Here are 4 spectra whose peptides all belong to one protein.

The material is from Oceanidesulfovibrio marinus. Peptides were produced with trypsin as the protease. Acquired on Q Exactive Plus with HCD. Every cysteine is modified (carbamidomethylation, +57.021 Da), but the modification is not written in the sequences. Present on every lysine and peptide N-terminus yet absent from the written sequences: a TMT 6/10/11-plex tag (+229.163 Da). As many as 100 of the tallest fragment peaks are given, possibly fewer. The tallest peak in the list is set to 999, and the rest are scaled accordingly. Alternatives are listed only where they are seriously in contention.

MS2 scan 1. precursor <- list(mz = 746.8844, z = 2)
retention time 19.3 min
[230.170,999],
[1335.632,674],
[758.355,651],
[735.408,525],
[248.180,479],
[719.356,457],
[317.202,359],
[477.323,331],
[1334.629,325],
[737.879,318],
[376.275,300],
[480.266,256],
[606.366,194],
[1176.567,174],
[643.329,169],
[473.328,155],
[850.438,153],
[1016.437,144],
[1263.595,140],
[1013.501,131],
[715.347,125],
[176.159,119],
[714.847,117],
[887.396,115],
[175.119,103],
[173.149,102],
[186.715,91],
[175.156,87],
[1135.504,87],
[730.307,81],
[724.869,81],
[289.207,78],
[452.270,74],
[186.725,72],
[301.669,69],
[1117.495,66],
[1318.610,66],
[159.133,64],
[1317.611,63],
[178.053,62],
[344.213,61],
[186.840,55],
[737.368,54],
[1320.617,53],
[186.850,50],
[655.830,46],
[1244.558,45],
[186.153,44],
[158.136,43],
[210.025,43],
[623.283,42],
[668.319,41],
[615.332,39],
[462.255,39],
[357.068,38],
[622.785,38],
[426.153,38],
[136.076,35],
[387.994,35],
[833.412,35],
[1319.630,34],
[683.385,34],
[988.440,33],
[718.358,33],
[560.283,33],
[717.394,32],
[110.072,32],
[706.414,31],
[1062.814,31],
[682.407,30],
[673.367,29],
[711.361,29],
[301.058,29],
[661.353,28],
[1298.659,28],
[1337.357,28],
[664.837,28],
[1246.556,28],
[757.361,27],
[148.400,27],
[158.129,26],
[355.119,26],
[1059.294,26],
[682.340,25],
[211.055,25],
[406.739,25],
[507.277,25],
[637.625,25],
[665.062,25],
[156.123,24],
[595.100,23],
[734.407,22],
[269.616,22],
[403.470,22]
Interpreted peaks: whole tag at 230.170, b4 at 758.355, y4 at 735.408, b1 at 317.202, y2 at 477.323, precursor-H2O 2+ at 737.879, y1 at 376.275, b2 at 480.266, y3 at 606.366, y7 at 1176.567, b3 at 643.329, y5 at 850.438, b6 at 1016.437, y6 at 1013.501, b5 at 887.396, a1 at 289.207, a2 at 452.270, b7 at 1117.495, a3 at 615.332, b2-H2O at 462.255, imm Y at 136.076, y5-NH3 at 833.412, a6 at 988.440, y4-H2O at 717.394
Peptide matches: {"SYYDEETK": "99%"}

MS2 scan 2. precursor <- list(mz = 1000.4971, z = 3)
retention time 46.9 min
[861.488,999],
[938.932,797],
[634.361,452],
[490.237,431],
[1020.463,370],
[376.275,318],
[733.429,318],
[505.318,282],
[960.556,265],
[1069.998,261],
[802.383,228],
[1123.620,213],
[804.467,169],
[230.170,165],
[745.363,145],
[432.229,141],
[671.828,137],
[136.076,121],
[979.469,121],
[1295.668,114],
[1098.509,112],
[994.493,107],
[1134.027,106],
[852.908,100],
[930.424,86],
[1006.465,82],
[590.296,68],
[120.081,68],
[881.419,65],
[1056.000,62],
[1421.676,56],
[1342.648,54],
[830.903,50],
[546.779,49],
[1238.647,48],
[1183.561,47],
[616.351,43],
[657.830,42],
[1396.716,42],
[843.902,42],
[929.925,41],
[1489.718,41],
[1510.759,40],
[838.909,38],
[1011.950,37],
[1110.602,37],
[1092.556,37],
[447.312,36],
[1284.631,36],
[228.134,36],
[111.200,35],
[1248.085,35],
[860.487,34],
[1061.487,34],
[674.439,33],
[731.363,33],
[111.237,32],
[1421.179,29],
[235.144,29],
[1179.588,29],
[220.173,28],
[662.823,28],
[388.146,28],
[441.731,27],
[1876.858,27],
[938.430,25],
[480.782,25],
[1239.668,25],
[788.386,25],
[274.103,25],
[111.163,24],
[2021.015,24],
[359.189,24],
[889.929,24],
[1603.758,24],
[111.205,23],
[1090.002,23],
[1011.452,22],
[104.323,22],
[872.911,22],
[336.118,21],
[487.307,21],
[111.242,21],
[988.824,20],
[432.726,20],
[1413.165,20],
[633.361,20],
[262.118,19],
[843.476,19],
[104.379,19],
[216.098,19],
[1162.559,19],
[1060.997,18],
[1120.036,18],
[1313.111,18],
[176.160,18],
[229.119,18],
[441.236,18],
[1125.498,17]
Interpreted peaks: y6 at 861.488, b14 2+ at 938.932, y3 at 634.361, b6 2+ at 490.237, b15 2+ at 1020.463, y1 at 376.275, y4 at 733.429, y2 at 505.318, y7 at 960.556, b16 2+ at 1069.998, b11 2+ at 802.383, y8 at 1123.620, y5 at 804.467, whole tag at 230.170, b10 2+ at 745.363, b2 at 432.229, b9 2+ at 671.828, imm Y at 136.076, b6 at 979.469, y10 at 1295.668, b17 2+ at 1098.509, precursor-H2O 3+ at 994.493, b18 2+ at 1134.027, b12 2+ at 852.908, b14-NH3 2+ at 930.424, b8 2+ at 590.296, imm F at 120.081, b13 2+ at 881.419, b9 at 1342.648, b7 2+ at 546.779, y9 at 1238.647, b19 2+ at 1183.561, y3-H2O at 616.351, y11 at 1396.716, b12-H2O 2+ at 843.902, b14-H2O 2+ at 929.925, b10 at 1489.718, y12 at 1510.759, b15-NH3 2+ at 1011.950, b7 at 1092.556, y20 2+ at 1284.631, internal-VGA at 228.134, b20 2+ at 1248.085, b16-NH3 2+ at 1061.487, b8 at 1179.588, b9-H2O 2+ at 662.823, internal-NTGD at 388.146, b14 at 1876.858, y7 2+ at 480.782, internal-TGD at 274.103, y16 at 2021.015, b4 2+ at 359.189, b11 at 1603.758, b17-NH3 2+ at 1090.002, b15-H2O 2+ at 1011.452, b13-NH3 2+ at 872.911, internal-GDY at 336.118, y2-H2O at 487.307, b5 2+ at 432.726, internal-FN at 262.118, y6-H2O at 843.476, internal-NT at 216.098, b8-NH3 at 1162.559, b16-H2O 2+ at 1060.997, internal-DL at 229.119
Peptide matches: {"SDREFDLSYFNTGDYVGAVEEK": "99%"}

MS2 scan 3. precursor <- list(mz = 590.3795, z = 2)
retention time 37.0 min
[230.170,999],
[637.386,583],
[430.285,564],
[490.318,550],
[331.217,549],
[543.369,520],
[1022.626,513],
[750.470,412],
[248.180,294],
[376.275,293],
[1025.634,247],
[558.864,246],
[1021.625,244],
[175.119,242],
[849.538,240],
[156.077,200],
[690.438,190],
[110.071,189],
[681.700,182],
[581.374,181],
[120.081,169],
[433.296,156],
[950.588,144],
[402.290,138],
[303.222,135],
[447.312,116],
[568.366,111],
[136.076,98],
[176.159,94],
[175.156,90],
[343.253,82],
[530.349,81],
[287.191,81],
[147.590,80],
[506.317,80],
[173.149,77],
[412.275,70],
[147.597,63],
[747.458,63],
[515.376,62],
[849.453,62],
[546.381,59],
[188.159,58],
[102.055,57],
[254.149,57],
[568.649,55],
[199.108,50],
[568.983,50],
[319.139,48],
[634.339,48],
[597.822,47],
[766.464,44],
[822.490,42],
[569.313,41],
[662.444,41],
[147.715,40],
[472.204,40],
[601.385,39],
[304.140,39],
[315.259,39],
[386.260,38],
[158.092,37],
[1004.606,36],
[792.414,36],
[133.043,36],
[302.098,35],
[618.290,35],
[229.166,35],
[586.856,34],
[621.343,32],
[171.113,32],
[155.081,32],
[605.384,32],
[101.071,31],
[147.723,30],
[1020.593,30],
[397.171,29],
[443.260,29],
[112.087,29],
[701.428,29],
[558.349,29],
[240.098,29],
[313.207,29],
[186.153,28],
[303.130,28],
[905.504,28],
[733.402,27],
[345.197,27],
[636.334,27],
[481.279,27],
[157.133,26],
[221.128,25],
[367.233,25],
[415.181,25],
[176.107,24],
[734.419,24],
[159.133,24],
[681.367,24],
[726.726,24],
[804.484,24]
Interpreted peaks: whole tag at 230.170, y4 at 637.386, b2 at 430.285, y3 at 490.318, b1 at 331.217, b3 at 543.369, y5 at 750.470, y1 at 376.275, y6 at 849.538, b4 at 690.438, precursor-H2O 2+ at 581.374, imm F at 120.081, y2 at 433.296, a2 at 402.290, a1 at 303.222, b2-H2O at 412.275, b5 at 747.458, a3 at 515.376, a4 at 662.444, b6 at 804.484
Peptide matches: {"TVLFGGK": "99%"}

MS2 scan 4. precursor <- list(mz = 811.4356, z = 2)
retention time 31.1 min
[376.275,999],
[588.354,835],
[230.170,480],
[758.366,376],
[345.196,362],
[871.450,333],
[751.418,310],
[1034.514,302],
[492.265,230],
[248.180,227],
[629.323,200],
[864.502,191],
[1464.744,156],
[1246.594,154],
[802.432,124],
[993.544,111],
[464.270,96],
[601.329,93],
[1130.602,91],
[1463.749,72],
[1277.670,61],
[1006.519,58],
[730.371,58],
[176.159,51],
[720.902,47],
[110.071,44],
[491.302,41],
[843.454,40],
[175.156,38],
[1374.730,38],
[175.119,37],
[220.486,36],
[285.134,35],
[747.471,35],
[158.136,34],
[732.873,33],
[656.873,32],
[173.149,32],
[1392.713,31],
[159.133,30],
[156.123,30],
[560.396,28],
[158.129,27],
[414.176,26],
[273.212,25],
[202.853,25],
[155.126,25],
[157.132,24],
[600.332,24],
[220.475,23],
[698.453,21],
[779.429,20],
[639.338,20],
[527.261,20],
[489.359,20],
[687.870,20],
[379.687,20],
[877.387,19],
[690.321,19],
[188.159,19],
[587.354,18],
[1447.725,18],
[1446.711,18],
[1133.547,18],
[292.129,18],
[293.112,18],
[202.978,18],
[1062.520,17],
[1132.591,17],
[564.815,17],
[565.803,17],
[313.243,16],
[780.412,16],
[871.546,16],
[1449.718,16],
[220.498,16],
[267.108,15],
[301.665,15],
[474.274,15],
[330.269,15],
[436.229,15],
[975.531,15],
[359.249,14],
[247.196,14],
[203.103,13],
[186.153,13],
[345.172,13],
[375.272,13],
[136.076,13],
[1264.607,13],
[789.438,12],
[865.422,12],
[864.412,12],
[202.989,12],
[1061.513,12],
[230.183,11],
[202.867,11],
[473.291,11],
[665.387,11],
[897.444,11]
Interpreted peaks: y1 at 376.275, y3 at 588.354, whole tag at 230.170, b4 at 758.366, b1 at 345.196, b5 at 871.450, y4 at 751.418, b6 at 1034.514, b2 at 492.265, b3 at 629.323, y5 at 864.502, b8 at 1246.594, precursor-H2O 2+ at 802.432, y6 at 993.544, a2 at 464.270, a3 at 601.329, y7 at 1130.602, y8 at 1277.670, a6 at 1006.519, a4 at 730.371, imm H at 110.071, y2 at 491.302, a5 at 843.454, internal-FH at 285.134, internal-FHE at 414.176, y8 2+ at 639.338, internal-FHEL at 527.261, b4 2+ at 379.687, y7 2+ at 565.803, internal-HE at 267.108, y2-NH3 at 474.274, b5 2+ at 436.229, y6-H2O at 975.531, y1-NH3 at 359.249, imm Y at 136.076, y2-H2O at 473.291
Peptide matches: {"DFHELYPDK": "99%"}

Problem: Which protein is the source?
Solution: Alpha-1,4 glucan phosphorylase (DQK91_00720, A0A6P1ZKK9).

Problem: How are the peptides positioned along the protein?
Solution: SYYDEETK (82-89), SDREFDLSYFNTGDYVGAVEEK (262-283), DFHELYPDK (481-489), TVLFGGK (614-620).

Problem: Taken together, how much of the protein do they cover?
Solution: Sequence coverage: 46/843 residues, 5%.